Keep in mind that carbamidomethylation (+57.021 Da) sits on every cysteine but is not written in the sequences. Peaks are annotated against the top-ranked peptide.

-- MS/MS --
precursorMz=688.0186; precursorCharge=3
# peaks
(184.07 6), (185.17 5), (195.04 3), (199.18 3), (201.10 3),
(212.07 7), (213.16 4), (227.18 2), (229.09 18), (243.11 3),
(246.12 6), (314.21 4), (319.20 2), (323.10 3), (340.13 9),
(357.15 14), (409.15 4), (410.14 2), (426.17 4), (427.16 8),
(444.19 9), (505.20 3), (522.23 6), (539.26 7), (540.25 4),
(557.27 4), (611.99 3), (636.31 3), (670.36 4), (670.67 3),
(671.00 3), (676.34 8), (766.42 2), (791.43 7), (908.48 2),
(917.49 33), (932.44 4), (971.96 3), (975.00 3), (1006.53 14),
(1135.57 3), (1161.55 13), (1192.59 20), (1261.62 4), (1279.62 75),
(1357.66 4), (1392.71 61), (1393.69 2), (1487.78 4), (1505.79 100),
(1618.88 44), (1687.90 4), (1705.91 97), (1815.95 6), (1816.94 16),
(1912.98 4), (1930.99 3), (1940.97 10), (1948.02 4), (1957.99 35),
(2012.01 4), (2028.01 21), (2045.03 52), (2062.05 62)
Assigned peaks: no ion series assigned
Top candidate: none found

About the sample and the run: Species sampled: Diplonema papillatum. Nitrogen cavitation lysis, sucrose gradient separation of cytosol and mitochondria; urea lysis, reduction, alkylation, trypsin digestion, C18 microtip cleanup; nanoLC C18 2 h gradient, Orbitrap Elite DDA Top15 HCD, label-free. Sample conditions: strain: ATCC 50162; material: cells; medium: ocean salt medium with 1% horse serum and 0.04% yeast extract; time: late exponential phase. The proteins were cleaved with trypsin. Acquisition instrument: LTQ Orbitrap Elite. Multiply charged fragments may be listed at their singly charged m/z, since the data were charge-deconvoluted.